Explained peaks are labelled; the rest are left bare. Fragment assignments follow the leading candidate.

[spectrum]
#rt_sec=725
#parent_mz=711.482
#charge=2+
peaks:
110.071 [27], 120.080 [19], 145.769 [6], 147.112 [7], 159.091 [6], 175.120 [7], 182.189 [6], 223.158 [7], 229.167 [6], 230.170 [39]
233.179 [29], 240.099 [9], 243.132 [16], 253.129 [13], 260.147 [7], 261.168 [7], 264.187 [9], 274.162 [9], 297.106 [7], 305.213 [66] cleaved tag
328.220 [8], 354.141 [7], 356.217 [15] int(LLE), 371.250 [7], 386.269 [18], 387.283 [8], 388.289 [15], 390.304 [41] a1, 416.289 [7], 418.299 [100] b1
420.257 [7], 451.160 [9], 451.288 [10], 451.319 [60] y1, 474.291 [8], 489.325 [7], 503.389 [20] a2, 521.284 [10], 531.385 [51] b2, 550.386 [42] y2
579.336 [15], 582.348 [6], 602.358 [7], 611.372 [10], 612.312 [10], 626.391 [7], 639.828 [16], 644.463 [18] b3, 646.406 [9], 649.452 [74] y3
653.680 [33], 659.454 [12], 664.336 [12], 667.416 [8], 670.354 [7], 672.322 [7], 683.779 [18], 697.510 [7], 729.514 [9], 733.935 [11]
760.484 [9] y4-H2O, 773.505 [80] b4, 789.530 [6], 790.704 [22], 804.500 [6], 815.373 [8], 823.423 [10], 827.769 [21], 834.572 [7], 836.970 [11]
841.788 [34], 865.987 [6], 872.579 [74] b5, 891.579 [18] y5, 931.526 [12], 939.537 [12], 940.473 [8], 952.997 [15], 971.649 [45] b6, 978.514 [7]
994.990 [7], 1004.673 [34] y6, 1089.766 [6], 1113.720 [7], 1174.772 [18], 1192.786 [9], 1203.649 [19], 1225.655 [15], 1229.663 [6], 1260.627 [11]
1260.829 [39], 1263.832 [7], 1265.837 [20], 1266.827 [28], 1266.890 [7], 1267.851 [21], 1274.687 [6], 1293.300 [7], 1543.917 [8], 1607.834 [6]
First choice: [TMTpro]-LLLEVVK[TMTpro] (confidence 0.75) or [TMTpro]-ILLEVVK[TMTpro] (confidence 0.20)
The I/L forms fit the peaks equally well.

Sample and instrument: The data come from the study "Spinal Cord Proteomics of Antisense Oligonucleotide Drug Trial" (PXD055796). This sample is of Homo sapiens origin. The sample: run type: fraction series; material: spinal cord tissue; extract: high-pH reversed-phase peptide fraction; fraction: 28. The digesting enzyme was trypsin. Which instrument and fragmentation? Orbitrap Astral and HCD.